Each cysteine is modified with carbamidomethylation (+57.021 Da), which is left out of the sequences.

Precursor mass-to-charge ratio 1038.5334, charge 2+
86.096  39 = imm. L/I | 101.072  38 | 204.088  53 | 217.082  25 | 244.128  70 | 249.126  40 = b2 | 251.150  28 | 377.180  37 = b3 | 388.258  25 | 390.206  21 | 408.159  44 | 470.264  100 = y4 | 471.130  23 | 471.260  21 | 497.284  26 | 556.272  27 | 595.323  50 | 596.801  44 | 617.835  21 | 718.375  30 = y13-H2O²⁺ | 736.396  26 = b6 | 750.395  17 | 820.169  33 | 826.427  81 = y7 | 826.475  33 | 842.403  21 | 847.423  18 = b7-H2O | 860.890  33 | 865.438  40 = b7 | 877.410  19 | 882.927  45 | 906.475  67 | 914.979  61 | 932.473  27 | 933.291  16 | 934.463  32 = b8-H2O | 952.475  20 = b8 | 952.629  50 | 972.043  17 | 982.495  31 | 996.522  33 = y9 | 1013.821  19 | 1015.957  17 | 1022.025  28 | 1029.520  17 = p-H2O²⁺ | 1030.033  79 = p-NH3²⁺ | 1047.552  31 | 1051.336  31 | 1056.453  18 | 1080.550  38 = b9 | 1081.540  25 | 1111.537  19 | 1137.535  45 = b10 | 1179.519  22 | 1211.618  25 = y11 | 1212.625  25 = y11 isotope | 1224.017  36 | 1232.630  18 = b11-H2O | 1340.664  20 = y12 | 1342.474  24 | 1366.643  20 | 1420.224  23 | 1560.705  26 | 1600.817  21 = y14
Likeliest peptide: FTQVFLESQGIELNPPEK
ID confidence: 99%
Modifications: none; Theoretical neutral mass: 2075.0575 Da; Precursor error: -2.5 ppm; Explained intensity: 37%; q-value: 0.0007; Taxon: Equus caballus

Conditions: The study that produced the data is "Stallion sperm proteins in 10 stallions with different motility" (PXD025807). The analysed material came from Equus caballus. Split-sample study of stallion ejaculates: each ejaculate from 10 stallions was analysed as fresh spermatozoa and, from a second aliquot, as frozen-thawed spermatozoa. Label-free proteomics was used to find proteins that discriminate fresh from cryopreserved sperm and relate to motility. Recorded for this sample: material: spermatozoa; method: reversed-phase UHPLC, positive ESI, Q-TOF, auto MS/MS, label-free. The protease here was trypsin. MS/MS fragmentation: CID.